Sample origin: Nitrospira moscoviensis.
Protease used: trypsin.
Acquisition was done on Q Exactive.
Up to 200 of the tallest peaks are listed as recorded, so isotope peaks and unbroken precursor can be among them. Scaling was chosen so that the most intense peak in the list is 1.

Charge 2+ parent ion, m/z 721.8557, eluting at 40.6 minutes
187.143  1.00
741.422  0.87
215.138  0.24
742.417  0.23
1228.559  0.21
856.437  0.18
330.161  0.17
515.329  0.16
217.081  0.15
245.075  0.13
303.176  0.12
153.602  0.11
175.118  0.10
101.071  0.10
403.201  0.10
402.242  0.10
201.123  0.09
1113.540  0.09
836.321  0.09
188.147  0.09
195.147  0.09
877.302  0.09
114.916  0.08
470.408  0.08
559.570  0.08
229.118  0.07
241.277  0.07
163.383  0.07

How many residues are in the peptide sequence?
A total of 12 residues.

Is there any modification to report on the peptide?
The answer is no.

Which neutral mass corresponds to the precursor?
First m/z − 1.00728, then × 2: 1441.697 Da.

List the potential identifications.
TLDEQDPELVQR - 99%

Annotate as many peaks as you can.
101.071: immonium Q
175.118: y(1)
187.143: a(2)
188.147: a(2) isotope
201.123: int. LD-CO
215.138: b(2)
217.081: int. DE-CO
229.118: int. LD
245.075: int. DE
303.176: y(2)
330.161: b(3)
402.242: y(3)
515.329: y(4)
741.422: y(6)
856.437: y(7)
1113.540: y(9)
1228.559: y(10)